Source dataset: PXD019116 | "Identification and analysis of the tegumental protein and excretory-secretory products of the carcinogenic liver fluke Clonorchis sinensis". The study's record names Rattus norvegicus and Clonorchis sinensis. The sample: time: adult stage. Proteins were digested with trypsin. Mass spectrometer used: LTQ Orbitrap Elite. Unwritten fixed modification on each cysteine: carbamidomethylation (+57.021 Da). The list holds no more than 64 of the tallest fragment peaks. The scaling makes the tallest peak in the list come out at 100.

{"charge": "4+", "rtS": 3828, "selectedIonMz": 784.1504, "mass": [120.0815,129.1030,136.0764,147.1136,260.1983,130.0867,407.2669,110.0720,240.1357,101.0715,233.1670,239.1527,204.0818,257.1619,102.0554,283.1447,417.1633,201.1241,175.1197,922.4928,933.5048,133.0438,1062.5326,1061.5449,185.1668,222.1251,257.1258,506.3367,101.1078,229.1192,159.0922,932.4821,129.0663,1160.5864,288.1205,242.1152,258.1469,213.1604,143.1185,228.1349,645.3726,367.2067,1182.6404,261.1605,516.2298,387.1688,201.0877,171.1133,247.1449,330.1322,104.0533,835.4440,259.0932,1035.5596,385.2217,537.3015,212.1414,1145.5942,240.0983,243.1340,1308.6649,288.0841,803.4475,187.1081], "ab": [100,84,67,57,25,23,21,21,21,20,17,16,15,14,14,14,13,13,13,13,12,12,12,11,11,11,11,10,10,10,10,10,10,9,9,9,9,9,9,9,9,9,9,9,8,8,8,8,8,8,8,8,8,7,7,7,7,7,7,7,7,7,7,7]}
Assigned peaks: 147.1136 (y1); 537.3015 (y5); 1145.5942 (y11); 129.1030 (y1-H2O); 130.0867 (y1-NH3); 228.1349 (internal-GLG); 240.1357 (internal-GLS-H2O); 258.1469 (internal-GLS); 288.1205 (internal-ASE); 101.1078 (immonium K); 102.0554 (immonium E); 110.0720 (immonium H); 120.0815 (immonium F); 136.0764 (immonium Y)
Rank 1: YTDENIVFYGLSDVLSTAASEIAHGLGYK
Confidence in the match: 0.30